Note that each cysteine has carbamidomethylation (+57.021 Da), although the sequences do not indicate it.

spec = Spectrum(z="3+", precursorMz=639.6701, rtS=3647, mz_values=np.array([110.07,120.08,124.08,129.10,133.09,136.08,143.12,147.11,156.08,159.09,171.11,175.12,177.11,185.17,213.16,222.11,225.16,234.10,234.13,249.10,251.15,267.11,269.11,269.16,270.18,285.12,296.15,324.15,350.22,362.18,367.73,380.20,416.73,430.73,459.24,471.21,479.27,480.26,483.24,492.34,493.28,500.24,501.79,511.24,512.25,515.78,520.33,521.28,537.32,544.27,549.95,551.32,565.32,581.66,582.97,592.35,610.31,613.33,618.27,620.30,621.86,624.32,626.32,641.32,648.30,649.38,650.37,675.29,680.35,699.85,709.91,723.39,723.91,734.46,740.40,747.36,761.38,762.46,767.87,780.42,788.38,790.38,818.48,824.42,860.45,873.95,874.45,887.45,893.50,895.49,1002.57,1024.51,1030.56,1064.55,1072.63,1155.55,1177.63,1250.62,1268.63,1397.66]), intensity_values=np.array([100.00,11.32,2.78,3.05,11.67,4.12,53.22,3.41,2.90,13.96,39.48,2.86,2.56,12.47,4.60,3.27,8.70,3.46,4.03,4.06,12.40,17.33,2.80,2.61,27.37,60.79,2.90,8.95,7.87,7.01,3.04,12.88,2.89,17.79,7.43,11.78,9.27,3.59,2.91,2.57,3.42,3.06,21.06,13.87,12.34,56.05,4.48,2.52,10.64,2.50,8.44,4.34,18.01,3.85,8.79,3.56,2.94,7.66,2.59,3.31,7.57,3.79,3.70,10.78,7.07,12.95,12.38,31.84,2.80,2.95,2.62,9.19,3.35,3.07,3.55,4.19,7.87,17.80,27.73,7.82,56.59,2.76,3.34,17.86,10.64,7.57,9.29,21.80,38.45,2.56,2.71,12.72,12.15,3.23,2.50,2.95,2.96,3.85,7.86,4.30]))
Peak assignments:
* 285.12 = y2 +HE
* 471.21 = y3 +W
* 618.27 = y4 +F
* 675.29 = y5 +G
* 788.38 = y6 +L
* 887.45 = y7 +V
* 1024.51 = y8 +H
* 1155.55 = y9 +M
* 1268.63 = y10 +L
* 767.87 = y12++ +HE
* 824.42 = y13++ +L
* 549.95 = y13+++
* 873.95 = y14++ +V
* 582.97 = y14+++
* 171.11 = b2 +GI
* 270.18 = b3 +V
* 520.33 = b5 +LH
* 649.38 = b6 +E
* 762.46 = b7 +L
* 893.50 = b8 +M
* 1030.56 = b9 +H
* 515.78 = b9++
* 565.32 = b10++ +V
* 621.86 = b11++ +L
* 650.37 = b12++ +G
* 723.91 = b13++ +F
* 267.11 = y2-H2O
* 1250.62 = y10-H2O
* 143.12 = a2
* 492.34 = a5
* 185.17 = int IV-CO
* 213.16 = int IV
* 251.15 = int LH
* 269.11 = int MH
* 296.15 = int WH-CO
* 324.15 = int WH
* 350.22 = int VLH
* 362.18 = int LHE-H2O
* 380.20 = int LHE
* 479.27 = int VLHE
* 493.28 = int LHEL
* 511.24 = int HELM
* 110.07 = Imm-H
* 120.08 = Imm-F
* 159.09 = Imm-W
* 874.45 = y14++ isotope
Top hit: GIVLHELMHVLGFWHE
Estimated probability: 99%
Alternatives: none
PTMs: none; Calculated monoisotopic mass: 1915.9767 Da; Share of listed intensity explained: 75%; Order not shown by the fragments: G1-I2, H15-E16

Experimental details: The sample was prepared from Homo sapiens. Which fragmentation method? HCD.